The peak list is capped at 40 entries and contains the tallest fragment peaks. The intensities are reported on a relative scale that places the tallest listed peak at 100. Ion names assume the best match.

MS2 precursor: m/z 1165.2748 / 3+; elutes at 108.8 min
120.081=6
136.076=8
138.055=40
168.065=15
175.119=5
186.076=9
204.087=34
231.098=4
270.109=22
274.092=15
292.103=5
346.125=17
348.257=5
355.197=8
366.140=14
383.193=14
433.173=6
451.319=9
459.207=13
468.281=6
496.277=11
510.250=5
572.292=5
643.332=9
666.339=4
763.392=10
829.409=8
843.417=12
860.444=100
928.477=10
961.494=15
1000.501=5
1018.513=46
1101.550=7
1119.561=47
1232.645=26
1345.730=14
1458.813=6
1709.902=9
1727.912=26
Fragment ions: {"175.12": "y1", "510.25": "y4", "666.34": "y6", "763.39": "y7", "860.44": "y8", "961.49": "y9", "1018.51": "y10", "1119.56": "y11", "1232.65": "y12", "1345.73": "y13", "1458.81": "y14", "1727.91": "y17", "231.10": "b2", "346.13": "b3", "459.21": "b4", "572.29": "b5", "643.33": "b6", "829.41": "b7", "928.48": "b8", "843.42": "y8-NH3", "1000.50": "y10-H2O", "1101.55": "y11-H2O", "1709.90": "y17-H2O", "270.11": "internal PGD", "383.19": "internal PGDI", "433.17": "internal YPGD", "496.28": "internal PGDIL", "120.08": "F immonium", "136.08": "Y immonium"}
Likeliest peptide: TEDLIAWVSQFVTLYPGDILLTGTPPGVGMFR
Certainty: high
PTMs: none; Chemical formula: C163H249N37O46S; Error: +0.6 ppm; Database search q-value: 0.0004; Taxon: Rattus norvegicus; Measured neutral mass: 3492.803 Da

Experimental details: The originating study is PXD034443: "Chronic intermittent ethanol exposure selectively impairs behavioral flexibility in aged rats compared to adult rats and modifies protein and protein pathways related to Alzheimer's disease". The specimen is from Rattus norvegicus. Recorded for this sample: material: hippocampus; time: young adult (8 weeks old at start); tmt mix: ethanol gavage and water gavage rats; fraction: 20. Digest: trypsin. Measurements were performed with Q Exactive HF as the instrument.